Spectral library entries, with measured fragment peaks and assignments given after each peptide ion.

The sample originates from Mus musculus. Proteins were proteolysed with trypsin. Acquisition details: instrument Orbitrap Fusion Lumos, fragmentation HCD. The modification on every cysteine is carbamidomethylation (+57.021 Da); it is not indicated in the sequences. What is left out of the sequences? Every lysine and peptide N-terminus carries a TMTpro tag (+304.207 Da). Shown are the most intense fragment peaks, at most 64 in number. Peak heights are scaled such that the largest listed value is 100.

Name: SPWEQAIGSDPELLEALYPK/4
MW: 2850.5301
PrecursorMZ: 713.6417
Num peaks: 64
101.071 3 Q immonium
102.055 6 E immonium
136.076 11 Y immonium
159.092 4 W immonium
178.260 3
200.103 2 int(QA)
227.103 11 int(PE)
230.170 3
231.156 2
240.098 7 int(EQ-H2O)
243.134 3 int(EL)
258.109 5 int(EQ)
274.690 17 y2 2+
284.140 3 int(PW)
305.215 4 cleaved tag
314.171 3 int(LEA)
324.196 6
338.193 12
340.187 13 int(PEL)
342.130 3 int(DPE)
344.185 4
356.221 3 y3 2+
373.172 2 int(IGSD)
374.236 2
388.288 3
392.247 23 b1
402.715 21
411.227 3
413.182 3 int(PWE)
427.299 3
451.320 17 y1
453.271 4 int(PELL)
466.744 10
471.288 2 b2-H2O
486.183 2
493.257 2
493.751 2
502.263 21
547.371 5
548.373 100 y2
558.321 3
581.258 2
582.313 4 int(PELLE)
599.268 5
647.385 4 a3
653.352 5 int(PELLEA)
675.377 34 b3
711.437 19 y3
766.435 2
768.380 2
776.427 2 a4
783.387 2
792.388 2
804.422 24 b4
824.522 5 y4
841.396 3
895.559 3 y5
912.432 4
932.481 10 b5
1003.518 16 b6
1024.601 3 y6
1025.510 4
1116.603 7 b7
1375.684 4 b10
Estimated probability: 0.99

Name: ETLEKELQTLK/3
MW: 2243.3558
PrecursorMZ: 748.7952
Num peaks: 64
102.055 9 E immonium
110.071 12
136.076 18
159.091 13
173.149 12
175.119 9
178.255 51
178.265 73
210.025 17
230.170 57
232.177 15
288.205 11
305.214 31 cleaved tag
323.224 9
388.289 16
411.187 11
434.258 24 b1
450.317 50
451.321 100 y1
549.387 19
564.403 29 y2
575.268 20
605.370 11 b5 2+
613.172 16
648.392 11 b3
651.438 15
656.398 15
665.453 21 y3
669.895 16 b6 2+
670.392 21 b6 2+ 13C
695.886 13
712.942 12
717.393 20
726.433 10 b7 2+
726.939 29
734.447 9
734.972 11
740.382 16
743.456 11
776.487 10 y4-NH3
777.430 9 b4
790.965 31
793.511 10 y4
841.487 19
885.488 10
889.026 9 b10-NH3 2+
906.582 21
907.061 14
971.091 9
971.586 12
1008.610 10
1034.115 15
1036.115 15
1036.629 18
1043.121 60
1043.622 90
1066.572 10
1436.026 9
1442.332 9
1831.464 8
1925.098 12
1926.089 17
1936.106 14
1938.136 14
Estimated probability: 0.99

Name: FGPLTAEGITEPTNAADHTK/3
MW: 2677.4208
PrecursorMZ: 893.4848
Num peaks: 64
102.055 10 E immonium
110.071 23 H immonium
173.092 11 int(TA)
178.260 71
201.087 19 int(AE)
230.170 41
254.151 15 int(GIT-H2O)
258.109 15 int(AEG)
272.160 11 int(GIT)
303.682 11
305.215 35 cleaved tag
313.152 20 int(PTN)
336.212 30 y3-H2O 2+
345.218 17 y3 2+
384.189 21 int(PTNA)
388.289 16
393.725 10 y4-H2O 2+
401.743 60
410.749 40
424.288 15 a1
437.262 59
446.267 10
451.320 67 y1
452.283 79 b1
452.317 10
509.306 70 b2
510.790 17
530.790 18 y7 2+
539.299 18
552.368 100 y2
570.253 21 int(PTNAAD)
620.836 17 y9-H2O 2+
621.333 17 y9-NH3 2+
629.840 47 y9 2+
671.418 16 y3-H2O
689.426 87 y3
691.444 25 a4
707.307 12
707.368 21
719.442 78 b4
802.482 20 b5-H2O
804.456 42 y4
820.492 65 b5
857.483 10 y5-H2O
861.932 35
873.514 11 b6-H2O
875.492 43 y5
891.526 45 b6
946.527 14 y6
1020.566 44 b7
1060.573 19 y7
1077.592 84 b8
1101.549 11
1102.554 14
1161.611 11 y8
1162.674 17 a9
1190.671 31 b9
1240.659 17 y9-H2O
1258.675 61 y9
1263.154 11
1273.714 10 b10-H2O
1291.724 10 b10
1420.766 18 b11
1488.758 17 y11
Estimated probability: 0.99

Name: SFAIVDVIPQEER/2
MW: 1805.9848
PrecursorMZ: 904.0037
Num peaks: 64
110.071 15
136.076 33
158.092 14 y1-NH3
158.964 9
175.119 57 y1
178.256 45
178.266 39
226.119 16
230.170 37
304.162 36 y2
305.215 32 cleaved tag
323.225 11
355.162 18 int(PQE)
357.142 15
375.153 10
390.304 28
392.248 36 b1
418.299 35
451.318 13
484.205 11 int(PQEE)
490.283 15
519.348 9
539.319 20 b2
610.356 30 b3
641.292 28 y5-NH3
648.394 12
658.316 41 y5
723.439 26 b4
724.393 29
725.407 9
771.402 17 y6
820.436 31
822.508 17 b5
870.469 80 y7
871.473 84 y7 13C
875.498 10
882.497 17
895.503 13
933.521 15
937.531 38 b6
986.500 9
988.580 76
1020.559 11
1037.599 16
1069.716 9
1084.568 9 y9
1085.572 25
1128.601 9
1150.685 10
1160.628 28
1198.665 9
1268.679 10 y11
1269.687 26
1289.672 20
1390.719 50
1503.796 30
1578.835 15
1630.843 32
1633.871 15
1635.849 19
1647.870 97
1649.878 73
1650.884 100
1653.885 74
Estimated probability: 0.99

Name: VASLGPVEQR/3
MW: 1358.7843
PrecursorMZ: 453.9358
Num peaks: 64
102.055 5 E immonium
110.071 6
120.081 9
155.082 13 int(GP)
157.097 4
158.092 7 y1-NH3
158.964 5
159.092 17
167.082 4
169.134 21 int(PV-CO)
173.128 5
174.065 4
175.119 24 y1
178.258 44
178.268 9
187.072 3
187.086 3
188.647 4
197.128 5 int(PV)
210.025 10
230.170 11
239.162 6
240.098 5
272.674 4
286.151 8 y2-NH3
303.178 37 y2
305.214 17 cleaved tag
314.674 29 y5 2+
315.219 7
322.212 4
323.224 10
339.202 4
355.197 4 int(SLGP)
376.288 11 a1
380.159 4
383.192 4 int(GPVE)
388.289 5
404.283 47 b1
408.144 4
410.019 4
414.209 5 y3-H2O
432.221 41 y3
447.325 3 a2
451.319 9
475.320 49 b2
508.341 22
531.289 49 y4
534.357 12 a3
544.341 55 b3-H2O
561.350 4
562.352 100 b3
589.325 5
607.336 5
611.316 4 y5-NH3
625.332 4
628.341 57 y5
657.423 5 b4-H2O
668.340 5 y6-NH3
675.435 7 b4
678.376 8
685.363 51 y6
732.460 16 b5
798.451 5 y7
807.416 5
Estimated probability: 0.99